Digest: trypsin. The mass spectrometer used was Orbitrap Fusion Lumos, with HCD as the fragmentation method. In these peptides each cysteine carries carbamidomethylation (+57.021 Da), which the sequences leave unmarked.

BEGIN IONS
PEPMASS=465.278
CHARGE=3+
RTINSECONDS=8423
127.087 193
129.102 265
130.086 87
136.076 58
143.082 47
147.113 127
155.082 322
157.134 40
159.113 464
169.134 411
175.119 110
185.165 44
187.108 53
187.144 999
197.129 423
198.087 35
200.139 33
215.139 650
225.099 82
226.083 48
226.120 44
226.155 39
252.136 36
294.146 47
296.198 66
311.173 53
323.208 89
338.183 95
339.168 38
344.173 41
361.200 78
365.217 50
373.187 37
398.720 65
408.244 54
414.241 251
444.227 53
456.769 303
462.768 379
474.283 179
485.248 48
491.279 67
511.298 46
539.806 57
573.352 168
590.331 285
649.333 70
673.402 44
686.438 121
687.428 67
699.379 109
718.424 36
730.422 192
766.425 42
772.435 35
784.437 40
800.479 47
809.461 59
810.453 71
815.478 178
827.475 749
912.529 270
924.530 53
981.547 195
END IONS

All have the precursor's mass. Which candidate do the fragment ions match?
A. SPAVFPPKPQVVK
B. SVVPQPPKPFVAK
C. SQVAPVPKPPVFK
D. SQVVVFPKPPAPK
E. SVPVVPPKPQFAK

Option E. The number of matched b and y ions is 1 for A, 3 for B, 2 for C, 2 for D and 9 for E.

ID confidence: very strong
Interpreted peaks:
- y1, 147.113
- y3, 365.217
- y5, 590.331
- y6, 718.424
- y7, 815.478
- y7^2, 408.244
- y8, 912.529
- y8^2, 456.769
- b2, 187.108
- y1-H2O, 129.102
- y1-NH3, 130.086
- y2-H2O, 200.139
- a2, 159.113